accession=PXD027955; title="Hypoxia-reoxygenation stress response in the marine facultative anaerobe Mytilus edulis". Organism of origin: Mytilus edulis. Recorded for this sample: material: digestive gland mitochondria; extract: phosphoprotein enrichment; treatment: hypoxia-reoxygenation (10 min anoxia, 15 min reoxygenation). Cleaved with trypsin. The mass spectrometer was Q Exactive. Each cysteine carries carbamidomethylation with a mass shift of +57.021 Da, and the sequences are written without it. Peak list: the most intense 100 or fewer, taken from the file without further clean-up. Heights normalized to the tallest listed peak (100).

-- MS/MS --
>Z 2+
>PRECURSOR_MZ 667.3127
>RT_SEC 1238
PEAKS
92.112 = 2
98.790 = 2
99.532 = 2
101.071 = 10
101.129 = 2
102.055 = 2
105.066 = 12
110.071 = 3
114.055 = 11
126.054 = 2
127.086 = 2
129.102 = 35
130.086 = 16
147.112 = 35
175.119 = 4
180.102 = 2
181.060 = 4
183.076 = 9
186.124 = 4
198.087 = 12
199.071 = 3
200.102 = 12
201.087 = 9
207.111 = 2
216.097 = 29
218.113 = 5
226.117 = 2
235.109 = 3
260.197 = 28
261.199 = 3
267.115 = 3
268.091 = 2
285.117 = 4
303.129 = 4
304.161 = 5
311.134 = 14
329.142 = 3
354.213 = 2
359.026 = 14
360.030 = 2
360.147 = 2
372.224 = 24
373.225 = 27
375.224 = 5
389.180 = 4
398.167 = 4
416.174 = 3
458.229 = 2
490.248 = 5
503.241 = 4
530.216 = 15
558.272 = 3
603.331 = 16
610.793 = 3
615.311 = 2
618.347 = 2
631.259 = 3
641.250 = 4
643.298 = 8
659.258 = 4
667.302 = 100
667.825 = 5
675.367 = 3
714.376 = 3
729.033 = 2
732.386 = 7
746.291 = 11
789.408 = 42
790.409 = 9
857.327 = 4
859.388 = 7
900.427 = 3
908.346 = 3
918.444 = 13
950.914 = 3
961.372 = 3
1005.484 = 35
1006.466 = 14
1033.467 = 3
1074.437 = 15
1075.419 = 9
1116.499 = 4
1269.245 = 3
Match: (ac)-ASQSEGGGKDDIK
Estimated confidence: secure, 99%
PTMs: acetylation on the N-terminus | Formula: C53H88N16O24 | Cleavages seen: 12 of 12 | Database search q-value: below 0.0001
Peaks accounted for: 789.408 y8, 129.102 y1-H2O, 1005.484 y10, 147.112 y1, 216.097 internal-SQ, 260.197 y2, 130.086 y1-NH3, 1074.437 b11, 311.134 b3-H2O, 918.444 y9, 198.087 internal-SQ-H2O, 114.055 b1, 101.071 immonium Q, 201.087 b2, 183.076 b2-H2O, 790.409 y8 13C, 732.386 y7, 375.224 y3, 490.248 y4, 303.129 internal-SQS, 398.167 b4-H2O, 641.250 b7-H2O, 285.117 internal-SQS-H2O, 1116.499 y11-NH3, 186.124 internal-GK, 659.258 b7, 503.241 y10^2+, 900.427 y9-H2O, 261.199 y2 13C, 714.376 y7-H2O, 416.174 b4, 610.793 y12^2+, 329.142 b3, 675.367 y6, 558.272 y11-H2O^2+, 618.347 y5, 102.055 immonium E